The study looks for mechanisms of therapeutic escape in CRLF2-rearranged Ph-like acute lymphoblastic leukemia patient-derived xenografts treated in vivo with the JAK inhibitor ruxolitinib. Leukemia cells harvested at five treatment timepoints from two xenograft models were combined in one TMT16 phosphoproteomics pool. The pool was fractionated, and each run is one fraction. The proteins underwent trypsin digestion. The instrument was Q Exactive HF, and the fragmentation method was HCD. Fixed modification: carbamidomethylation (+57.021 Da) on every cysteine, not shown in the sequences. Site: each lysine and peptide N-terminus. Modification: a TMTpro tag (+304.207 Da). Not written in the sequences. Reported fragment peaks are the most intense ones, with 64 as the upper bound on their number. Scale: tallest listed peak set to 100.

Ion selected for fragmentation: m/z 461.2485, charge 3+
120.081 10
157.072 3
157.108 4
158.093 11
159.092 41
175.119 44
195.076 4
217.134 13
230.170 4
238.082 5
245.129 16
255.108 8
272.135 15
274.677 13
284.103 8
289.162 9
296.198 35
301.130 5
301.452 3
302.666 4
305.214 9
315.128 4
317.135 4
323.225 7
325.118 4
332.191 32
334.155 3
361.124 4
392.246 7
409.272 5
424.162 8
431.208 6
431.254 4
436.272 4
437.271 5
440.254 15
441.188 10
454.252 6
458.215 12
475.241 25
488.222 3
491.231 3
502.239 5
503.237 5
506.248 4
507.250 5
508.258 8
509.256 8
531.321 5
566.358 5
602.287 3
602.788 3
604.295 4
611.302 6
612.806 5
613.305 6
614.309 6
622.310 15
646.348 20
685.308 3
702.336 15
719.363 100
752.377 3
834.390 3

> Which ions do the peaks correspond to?
immonium F 120.081
y1-H2O 157.108
y1-NH3 158.093
immonium W 159.092
y1 175.119
int(PF-CO) 217.134
int(PF) 245.129
y2-NH3 272.135
b2(2+) 274.677
y2 289.162
int(WN) 301.130
tag ion 305.214
b3(2+) 332.191
int(FW) 334.155
b1 392.246
int(PFW) 431.208
b5(2+) 454.252
y3-NH3 458.215
y3 475.241
b2-NH3 531.321
y4-H2O 604.295
y4 622.310
b3-NH3 646.348
y5-NH3 702.336
y5 719.363
y6 834.390

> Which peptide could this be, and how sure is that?
SRDPFWNR (prob. 99%)